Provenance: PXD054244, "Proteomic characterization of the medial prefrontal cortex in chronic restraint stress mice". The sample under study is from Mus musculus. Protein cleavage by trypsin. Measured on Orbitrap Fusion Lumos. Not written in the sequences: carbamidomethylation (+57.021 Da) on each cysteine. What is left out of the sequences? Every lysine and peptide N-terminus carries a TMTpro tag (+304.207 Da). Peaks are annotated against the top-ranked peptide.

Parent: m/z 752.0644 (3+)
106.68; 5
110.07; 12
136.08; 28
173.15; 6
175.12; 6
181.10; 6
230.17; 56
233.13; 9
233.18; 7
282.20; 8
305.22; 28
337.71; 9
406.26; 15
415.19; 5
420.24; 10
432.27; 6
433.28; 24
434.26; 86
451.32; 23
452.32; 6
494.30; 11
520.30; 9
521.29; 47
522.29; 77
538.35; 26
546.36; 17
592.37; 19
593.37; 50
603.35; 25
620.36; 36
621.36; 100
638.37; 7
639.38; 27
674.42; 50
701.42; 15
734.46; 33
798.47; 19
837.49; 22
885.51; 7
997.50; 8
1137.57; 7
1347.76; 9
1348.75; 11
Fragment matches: y1 at 451.32 | y2 at 538.35 | y3 at 701.42 | y4 at 798.47 | y5 at 885.51 | b1 at 433.28 | b2 at 546.36 | b3 at 674.42 | b4 at 837.49 | b7-H2O at 1137.57 | imm Y at 136.08 | intact tag at 305.22
Top hit: QLQYCASVDSPYSK (prob. 0.99)
Monoisotopic mass: 2253.1597 Da
Error: +5.2 ppm
Bond coverage: 9 of 13
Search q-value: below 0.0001
Protein's organism: Mus musculus
Neutral mass: 2253.171 Da
Stretches of unproven order: C5-D9